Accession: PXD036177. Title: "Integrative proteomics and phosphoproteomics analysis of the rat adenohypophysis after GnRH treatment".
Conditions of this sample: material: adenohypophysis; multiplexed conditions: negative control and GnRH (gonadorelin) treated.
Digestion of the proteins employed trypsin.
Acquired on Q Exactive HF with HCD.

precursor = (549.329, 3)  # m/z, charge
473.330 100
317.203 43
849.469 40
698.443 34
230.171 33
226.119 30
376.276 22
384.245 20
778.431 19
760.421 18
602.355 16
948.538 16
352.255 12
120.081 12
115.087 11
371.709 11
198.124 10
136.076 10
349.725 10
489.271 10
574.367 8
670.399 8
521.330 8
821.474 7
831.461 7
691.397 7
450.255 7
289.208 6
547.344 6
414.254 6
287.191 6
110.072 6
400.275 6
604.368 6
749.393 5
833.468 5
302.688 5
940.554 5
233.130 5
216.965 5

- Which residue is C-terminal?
  Lysine [K].

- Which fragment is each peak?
  376.276: y1 +K(tmt)
473.330: y2 +P
698.443: y4 +PQ
349.725: y4²⁺
287.191: b1 +(tmt)-G
400.275: b2 +I
547.344: b3 +F
604.368: b4 +G
691.397: b5 +S
778.431: b6 +S
849.469: b7 +A
948.538: b8 +V
760.421: b6-H2O
831.461: b7-H2O
821.474: a7
198.124: int PQ-CO
226.119: int PQ
120.081: F immonium
230.171: intact tag

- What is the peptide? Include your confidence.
  (tmt)-GIFGSSAVPQPK(tmt), probability 99%